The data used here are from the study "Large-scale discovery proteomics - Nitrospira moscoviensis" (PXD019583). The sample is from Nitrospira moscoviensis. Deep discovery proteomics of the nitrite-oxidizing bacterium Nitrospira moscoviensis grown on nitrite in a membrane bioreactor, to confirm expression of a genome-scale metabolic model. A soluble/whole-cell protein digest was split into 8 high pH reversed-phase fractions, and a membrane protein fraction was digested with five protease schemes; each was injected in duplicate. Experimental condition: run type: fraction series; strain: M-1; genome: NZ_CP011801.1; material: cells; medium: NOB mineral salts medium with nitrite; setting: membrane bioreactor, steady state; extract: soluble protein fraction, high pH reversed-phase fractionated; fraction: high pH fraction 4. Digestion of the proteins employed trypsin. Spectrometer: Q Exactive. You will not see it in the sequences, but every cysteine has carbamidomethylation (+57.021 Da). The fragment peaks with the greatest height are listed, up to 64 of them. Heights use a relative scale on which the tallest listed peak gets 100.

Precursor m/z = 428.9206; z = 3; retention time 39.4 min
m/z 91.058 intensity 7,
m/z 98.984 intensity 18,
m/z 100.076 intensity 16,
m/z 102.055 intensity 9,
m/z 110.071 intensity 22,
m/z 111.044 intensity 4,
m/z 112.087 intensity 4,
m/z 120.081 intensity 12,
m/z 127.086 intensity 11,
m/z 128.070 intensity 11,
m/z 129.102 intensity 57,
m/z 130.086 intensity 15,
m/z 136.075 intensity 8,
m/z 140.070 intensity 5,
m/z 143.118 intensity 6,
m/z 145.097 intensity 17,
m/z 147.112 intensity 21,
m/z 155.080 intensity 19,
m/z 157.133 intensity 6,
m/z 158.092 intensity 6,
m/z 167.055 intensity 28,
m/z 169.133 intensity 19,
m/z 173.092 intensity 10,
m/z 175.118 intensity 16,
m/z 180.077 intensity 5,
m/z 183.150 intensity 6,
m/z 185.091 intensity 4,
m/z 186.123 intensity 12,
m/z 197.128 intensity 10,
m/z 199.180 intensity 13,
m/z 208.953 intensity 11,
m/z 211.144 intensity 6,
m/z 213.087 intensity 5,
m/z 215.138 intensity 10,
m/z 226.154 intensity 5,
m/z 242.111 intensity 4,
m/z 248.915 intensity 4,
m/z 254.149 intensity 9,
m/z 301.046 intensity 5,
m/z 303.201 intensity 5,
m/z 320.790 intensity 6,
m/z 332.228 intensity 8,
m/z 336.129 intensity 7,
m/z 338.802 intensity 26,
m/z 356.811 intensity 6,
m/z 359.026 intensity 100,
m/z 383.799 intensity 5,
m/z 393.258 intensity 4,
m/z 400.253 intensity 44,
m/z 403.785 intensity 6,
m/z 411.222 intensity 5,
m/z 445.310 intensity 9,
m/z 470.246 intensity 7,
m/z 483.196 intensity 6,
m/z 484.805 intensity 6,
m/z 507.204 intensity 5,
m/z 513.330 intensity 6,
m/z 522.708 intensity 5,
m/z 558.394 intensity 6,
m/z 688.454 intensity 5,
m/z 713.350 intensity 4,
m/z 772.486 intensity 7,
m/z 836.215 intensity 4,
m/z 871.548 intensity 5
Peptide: ATSGPVDVLIGKK
How sure: 99%
Mods: none
Mass error: -3.8 ppm
Explained intensity: 25%
Bond coverage: 9 of 12
From protein: IPT/TIG domain-containing protein (NITMOv2_2480, A0A0K2GD69)
Order taken from the database: A1-T2, D7-V8, G11-K12
Peak identities: 147.112 (y1); 332.228 (y3); 445.310 (y4); 558.394 (y5); 772.486 (y7); 871.548 (y8); 484.805 (y9++); 513.330 (y10++); 173.092 (b2); 129.102 (y1-H2O); 130.086 (y1-NH3); 155.080 (b2-H2O); 242.111 (b3-H2O); 145.097 (a2)